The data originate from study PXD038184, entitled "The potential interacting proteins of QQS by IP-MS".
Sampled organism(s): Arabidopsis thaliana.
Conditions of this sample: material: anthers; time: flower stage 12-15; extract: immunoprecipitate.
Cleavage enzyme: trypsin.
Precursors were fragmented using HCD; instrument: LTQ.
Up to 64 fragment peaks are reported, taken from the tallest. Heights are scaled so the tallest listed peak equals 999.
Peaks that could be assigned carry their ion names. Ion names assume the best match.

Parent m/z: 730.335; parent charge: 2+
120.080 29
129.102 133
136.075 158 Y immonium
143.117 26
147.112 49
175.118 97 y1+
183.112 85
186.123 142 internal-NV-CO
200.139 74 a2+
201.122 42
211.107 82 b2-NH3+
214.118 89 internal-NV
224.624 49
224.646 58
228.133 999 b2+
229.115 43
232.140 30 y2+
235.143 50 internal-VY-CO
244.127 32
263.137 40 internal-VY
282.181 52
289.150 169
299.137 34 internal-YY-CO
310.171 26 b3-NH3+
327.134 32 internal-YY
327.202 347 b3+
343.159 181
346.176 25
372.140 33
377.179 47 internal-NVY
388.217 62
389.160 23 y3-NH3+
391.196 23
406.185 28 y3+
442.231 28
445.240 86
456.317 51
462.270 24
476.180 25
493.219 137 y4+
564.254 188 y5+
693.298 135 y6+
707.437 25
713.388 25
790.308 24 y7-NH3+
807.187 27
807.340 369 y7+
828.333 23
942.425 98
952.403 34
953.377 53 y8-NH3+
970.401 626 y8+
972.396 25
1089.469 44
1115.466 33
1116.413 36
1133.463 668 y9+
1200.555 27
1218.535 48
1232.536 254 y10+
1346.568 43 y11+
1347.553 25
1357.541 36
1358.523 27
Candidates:
1) INVYYNEASC[+71.0371]GR: 0.90
Modifications: propionamide on C10
Elemental formula: C62H94N18O21S
Calculated monoisotopic mass: 1458.6562 Da
Explained intensity: 72%
Bonds covered: 11 of 11
Precursor neutral mass: 1458.655 Da